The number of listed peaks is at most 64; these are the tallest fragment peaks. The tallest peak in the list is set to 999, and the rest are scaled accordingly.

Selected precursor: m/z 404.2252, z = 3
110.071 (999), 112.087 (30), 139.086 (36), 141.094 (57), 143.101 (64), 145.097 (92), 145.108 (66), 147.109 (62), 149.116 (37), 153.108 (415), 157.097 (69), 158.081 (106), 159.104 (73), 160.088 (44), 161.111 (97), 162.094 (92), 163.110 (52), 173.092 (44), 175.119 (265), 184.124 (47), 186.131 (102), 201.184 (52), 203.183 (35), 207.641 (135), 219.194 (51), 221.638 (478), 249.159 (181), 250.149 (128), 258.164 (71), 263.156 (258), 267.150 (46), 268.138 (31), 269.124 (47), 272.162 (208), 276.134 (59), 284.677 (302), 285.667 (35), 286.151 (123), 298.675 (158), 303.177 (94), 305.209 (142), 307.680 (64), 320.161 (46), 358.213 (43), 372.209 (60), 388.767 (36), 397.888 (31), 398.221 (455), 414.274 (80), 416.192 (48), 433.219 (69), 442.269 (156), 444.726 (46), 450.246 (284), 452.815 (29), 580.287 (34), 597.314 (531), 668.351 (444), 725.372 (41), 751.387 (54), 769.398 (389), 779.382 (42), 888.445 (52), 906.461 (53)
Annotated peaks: 175.119 is y1, 303.177 is y2, 450.246 is y3, 597.314 is y4, 668.351 is y5, 769.398 is y6, 442.269 is b1, 221.638 is b1^2+, 272.162 is b2^2+, 307.680 is b3^2+, 286.151 is y2-NH3, 433.219 is y3-NH3, 580.287 is y4-NH3, 751.387 is y6-H2O, 263.156 is b2-H2O^2+, 298.675 is b3-H2O^2+, 372.209 is b4-H2O^2+, 414.274 is a1, 398.221 is parent-H2O^3+, 145.097 is int TA-CO, 173.092 is int TA, 276.134 is int FQ, 320.161 is int TAF, 110.071 is Imm-H, 112.087 is Imm-R-NH3
Peptide: [+304.2054]-HTAFFQR (0.99)
Elemental formula: C49[13C]7H83N16[15N]O13; Theoretical neutral mass: 1209.6561 Da; Mass error: -2.0 ppm; Matched intensity: 64%; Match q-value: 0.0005; Protein's organism: Phaeodactylum tricornutum; Observed mass: 1209.654 Da

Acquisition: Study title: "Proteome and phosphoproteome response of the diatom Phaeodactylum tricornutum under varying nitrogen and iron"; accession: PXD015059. Species of origin: Phaeodactylum tricornutum. Recorded for this sample: material: cells. Digested with trypsin. Spectra from LTQ Orbitrap Velos.